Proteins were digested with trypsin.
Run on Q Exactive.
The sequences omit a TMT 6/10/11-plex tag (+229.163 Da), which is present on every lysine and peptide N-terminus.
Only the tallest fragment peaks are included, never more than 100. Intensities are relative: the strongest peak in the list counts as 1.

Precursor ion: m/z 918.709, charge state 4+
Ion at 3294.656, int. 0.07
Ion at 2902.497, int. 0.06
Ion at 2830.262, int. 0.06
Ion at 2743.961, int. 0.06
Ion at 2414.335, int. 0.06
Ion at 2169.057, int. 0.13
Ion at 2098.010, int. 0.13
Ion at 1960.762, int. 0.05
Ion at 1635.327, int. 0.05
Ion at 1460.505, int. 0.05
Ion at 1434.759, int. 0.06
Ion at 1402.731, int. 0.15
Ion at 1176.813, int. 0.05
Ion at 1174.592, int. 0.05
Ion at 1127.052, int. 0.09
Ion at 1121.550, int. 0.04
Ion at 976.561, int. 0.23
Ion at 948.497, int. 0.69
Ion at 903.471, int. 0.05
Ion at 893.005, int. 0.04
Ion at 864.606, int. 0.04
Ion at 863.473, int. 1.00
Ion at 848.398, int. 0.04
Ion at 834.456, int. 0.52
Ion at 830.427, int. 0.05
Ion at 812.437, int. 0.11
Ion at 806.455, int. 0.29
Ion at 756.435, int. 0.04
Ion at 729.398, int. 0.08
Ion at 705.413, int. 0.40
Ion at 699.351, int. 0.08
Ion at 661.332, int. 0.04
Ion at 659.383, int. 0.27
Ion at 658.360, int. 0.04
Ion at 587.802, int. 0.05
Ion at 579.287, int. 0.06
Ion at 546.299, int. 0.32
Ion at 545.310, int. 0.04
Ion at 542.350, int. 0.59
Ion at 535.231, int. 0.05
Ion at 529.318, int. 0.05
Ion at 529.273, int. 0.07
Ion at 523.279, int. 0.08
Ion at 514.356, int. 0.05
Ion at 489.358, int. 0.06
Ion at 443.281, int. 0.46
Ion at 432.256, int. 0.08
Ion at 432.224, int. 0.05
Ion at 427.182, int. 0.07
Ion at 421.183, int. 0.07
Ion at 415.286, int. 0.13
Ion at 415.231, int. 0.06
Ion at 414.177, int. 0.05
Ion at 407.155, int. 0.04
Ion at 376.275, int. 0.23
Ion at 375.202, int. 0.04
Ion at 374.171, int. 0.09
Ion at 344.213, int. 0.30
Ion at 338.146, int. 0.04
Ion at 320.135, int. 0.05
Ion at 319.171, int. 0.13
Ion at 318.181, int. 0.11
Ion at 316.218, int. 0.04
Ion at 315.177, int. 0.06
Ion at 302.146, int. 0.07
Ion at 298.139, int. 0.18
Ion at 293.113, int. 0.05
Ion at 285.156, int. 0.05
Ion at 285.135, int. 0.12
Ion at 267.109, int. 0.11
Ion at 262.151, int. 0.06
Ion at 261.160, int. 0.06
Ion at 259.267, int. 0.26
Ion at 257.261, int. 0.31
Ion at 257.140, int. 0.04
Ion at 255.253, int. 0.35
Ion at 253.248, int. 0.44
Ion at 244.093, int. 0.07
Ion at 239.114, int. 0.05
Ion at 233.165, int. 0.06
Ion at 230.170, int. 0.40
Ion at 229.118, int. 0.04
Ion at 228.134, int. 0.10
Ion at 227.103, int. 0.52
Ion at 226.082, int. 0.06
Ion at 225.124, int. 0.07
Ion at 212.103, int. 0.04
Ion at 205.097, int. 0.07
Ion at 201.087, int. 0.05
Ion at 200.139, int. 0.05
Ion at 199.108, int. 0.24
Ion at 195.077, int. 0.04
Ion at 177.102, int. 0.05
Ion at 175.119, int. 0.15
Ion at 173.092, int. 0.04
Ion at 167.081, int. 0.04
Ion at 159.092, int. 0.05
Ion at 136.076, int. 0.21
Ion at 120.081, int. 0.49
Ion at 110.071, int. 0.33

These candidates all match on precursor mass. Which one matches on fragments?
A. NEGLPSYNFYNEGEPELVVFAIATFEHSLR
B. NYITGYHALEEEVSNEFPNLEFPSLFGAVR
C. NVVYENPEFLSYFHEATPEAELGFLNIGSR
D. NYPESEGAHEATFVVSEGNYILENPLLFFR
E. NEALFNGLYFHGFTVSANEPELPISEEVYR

C, that is, NVVYENPEFLSYFHEATPEAELGFLNIGSR. Series b and y, matched ions: 2 for A, 2 for B, 20 for C, 2 for D and 2 for E.

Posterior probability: 0.99
Marked peaks: 110.071 immonium H, 120.081 immonium F, 136.076 immonium Y, 173.092 int. AT, 175.119 y1, 177.102 int. GF-CO, 199.108 int. TP, 200.139 int. LN-CO, 201.087 int. EA, 205.097 int. GF, 212.103 int. NP, 226.082 int. EN-H2O, 227.103 int. PE, 228.134 int. LN, 230.170 whole tag, 233.165 int. FL-CO, 239.114 int. HE-CO, 244.093 int. EN, 257.140 int. FH-CO, 261.160 int. FL, 262.151 y2, 267.109 int. HE, 285.135 int. FH, 285.156 int. NIG, 293.113 int. YE, 298.139 int. PEA, 302.146 y3-NH3, 316.218 a1, 318.181 int. LGF, 319.171 y3, 320.135 int. HEA-H2O, 338.146 int. HEA, 344.213 b1, 374.171 int. PEF, 375.202 int. FLN, 407.155 int. YEN, 414.177 int. FHE, 415.231 y4-NH3, 415.286 a2, 427.182 int. PEAE, 432.224 int. GFLN, 432.256 y4, 443.281 b2, 514.356 a3, 529.273 y5-NH3, 535.231 int. SYFH, 542.350 b3, 546.299 y5, 659.383 y6, 705.413 b4, 806.455 y7, 834.456 b5, 863.473 y8, 948.497 b6, 976.561 y9, 1174.592 b8, 1402.731 y13, 1434.759 b10, 2098.010 b15, 2169.057 b16